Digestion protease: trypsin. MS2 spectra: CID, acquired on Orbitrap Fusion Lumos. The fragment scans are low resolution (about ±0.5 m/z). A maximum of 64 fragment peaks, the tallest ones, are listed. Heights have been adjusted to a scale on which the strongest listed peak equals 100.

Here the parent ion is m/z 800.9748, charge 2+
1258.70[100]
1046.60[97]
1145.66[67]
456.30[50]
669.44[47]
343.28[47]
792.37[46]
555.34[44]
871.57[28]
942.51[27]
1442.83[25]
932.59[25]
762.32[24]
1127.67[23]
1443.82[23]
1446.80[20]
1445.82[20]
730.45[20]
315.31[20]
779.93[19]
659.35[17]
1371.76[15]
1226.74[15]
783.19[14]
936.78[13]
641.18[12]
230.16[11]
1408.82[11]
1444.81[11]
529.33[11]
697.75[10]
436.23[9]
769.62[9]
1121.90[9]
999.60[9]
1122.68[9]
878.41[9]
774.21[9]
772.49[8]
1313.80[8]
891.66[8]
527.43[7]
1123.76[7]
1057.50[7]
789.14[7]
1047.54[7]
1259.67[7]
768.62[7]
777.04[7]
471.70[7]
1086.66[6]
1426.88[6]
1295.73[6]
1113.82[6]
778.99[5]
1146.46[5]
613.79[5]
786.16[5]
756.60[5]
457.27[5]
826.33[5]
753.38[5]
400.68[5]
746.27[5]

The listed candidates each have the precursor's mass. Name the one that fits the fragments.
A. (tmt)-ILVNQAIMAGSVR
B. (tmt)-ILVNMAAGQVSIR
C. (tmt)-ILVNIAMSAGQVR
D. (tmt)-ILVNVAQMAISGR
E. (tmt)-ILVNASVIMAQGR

Select B ((tmt)-ILVNMAAGQVSIR). Totals of matched b and y ions: 9 for A, 17 for B, 9 for C, 11 for D and 10 for E.

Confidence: 0.99
Fragment annotation: 315.31 is a1, 343.28 is b1, 456.30 is b2, 527.43 is a3, 555.34 is b3, 659.35 is y6, 669.44 is b4, 730.45 is y7, 772.49 is a5, 792.37 is prec-H2O 2+, 871.57 is b6, 932.59 is y9, 942.51 is b7, 999.60 is b8, 1046.60 is y10, 1047.54 is y10 13C, 1127.67 is b9, 1145.66 is y11, 1146.46 is y11 13C, 1226.74 is b10, 1258.70 is y12, 1259.67 is y12 13C, 1295.73 is b11-H2O, 1313.80 is b11, 1408.82 is b12-H2O, 1426.88 is b12